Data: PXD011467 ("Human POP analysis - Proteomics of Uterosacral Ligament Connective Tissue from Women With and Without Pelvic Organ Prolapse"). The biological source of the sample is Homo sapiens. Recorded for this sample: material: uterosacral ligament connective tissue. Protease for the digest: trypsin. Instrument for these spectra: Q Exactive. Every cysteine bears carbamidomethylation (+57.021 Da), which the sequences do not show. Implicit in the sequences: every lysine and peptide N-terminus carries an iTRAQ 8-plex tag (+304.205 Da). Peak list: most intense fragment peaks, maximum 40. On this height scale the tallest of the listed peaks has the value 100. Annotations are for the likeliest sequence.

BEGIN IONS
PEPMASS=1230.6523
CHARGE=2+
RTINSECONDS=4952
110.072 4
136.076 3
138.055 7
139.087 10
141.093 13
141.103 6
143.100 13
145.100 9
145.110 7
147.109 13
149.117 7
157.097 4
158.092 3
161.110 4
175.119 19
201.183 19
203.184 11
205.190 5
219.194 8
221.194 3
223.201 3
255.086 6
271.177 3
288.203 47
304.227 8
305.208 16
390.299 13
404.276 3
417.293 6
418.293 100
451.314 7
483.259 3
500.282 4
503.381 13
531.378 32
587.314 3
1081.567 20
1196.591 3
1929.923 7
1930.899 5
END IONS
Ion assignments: 136.076 = Y immonium; 158.092 = y1-NH3; 175.119 = y1; 271.177 = y2-NH3; 288.203 = y2; 390.299 = a1; 418.293 = b1; 483.259 = y4-NH3; 500.282 = y4; 503.381 = a2; 531.378 = b2; 587.314 = y5; 1081.567 = y9; 1196.591 = y10; 1929.923 = y17
Likeliest peptide: LLPSFVSSEN(+0.98)AFYLSPDIR
Probability correct: 90%
Molecular formula: C107[13C]7H174N25[15N]O34
Calculated monoisotopic mass: 2459.2891 Da
Error: +0.4 ppm
Matched intensity: 58%
Cleavages seen: 8 of 18
From protein: Collagen alpha-3(VI) chain (COL6A3, P12111)
Protein positions: 2815-2833
Species: Homo sapiens
Measured neutral mass: 2459.290 Da
Order taken from the database: P3-E9, A11-L14, P16-D17